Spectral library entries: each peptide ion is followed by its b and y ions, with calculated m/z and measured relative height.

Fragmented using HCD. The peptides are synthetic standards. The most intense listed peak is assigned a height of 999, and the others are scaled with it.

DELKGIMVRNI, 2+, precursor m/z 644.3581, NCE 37
132.102 10 y_1
245.077 500 b_2
246.145 20 y_2
358.161 30 b_3
402.246 60 y_3
465.781 190 y_8++
486.256 20 b_4
501.314 70 y_4
521.789 20 b_9++
522.323 40 y_9++
543.277 50 b_5
578.811 10 b_10++
632.355 250 y_5
656.361 20 b_6
745.439 120 y_6
802.460 999 y_7
930.555 290 y_8
1043.639 40 y_9

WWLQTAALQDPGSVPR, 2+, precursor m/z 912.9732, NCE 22
175.119 50 y_1
272.172 569 y_2
371.240 70 y_3
373.166 470 b_2
486.250 230 b_3
612.346 999 y_6
614.309 200 b_4
715.356 80 b_5
726.894 220 y_14++
727.373 689 y_7
786.393 330 b_6
855.432 749 y_8
857.430 270 b_7
968.516 699 y_9
970.515 240 b_8
1039.553 659 y_10
1098.573 400 b_9
1110.590 430 y_11
1211.638 340 y_12
1213.600 390 b_10
1339.696 300 y_13
1452.781 210 y_14
1553.775 90 b_14

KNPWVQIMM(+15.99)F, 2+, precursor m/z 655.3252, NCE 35
166.086 705 y_1
243.145 270 b_2
313.122 999 y_2
340.198 47 b_3
377.206 223 b_6++
433.748 94 b_7++
444.162 364 y_3
526.277 141 b_4
557.246 35 y_4
625.346 306 b_5
685.305 47 y_5
753.404 517 b_6
866.488 423 b_7
997.529 153 b_8
1067.505 35 y_8

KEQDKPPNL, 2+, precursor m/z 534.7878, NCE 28
132.102 20 y_1
246.145 40 y_2
258.145 80 b_2
343.198 140 y_3
363.693 30 b_6++
386.203 70 b_3
406.219 20 y_7++
412.219 60 b_7++
440.250 999 y_4
469.241 340 b_8++
470.740 20 y_8++
501.230 210 b_4
568.345 200 y_5
629.325 360 b_5
683.372 200 y_6
726.378 70 b_6
811.431 410 y_7
823.431 30 b_7
937.474 10 b_8
940.473 529 y_8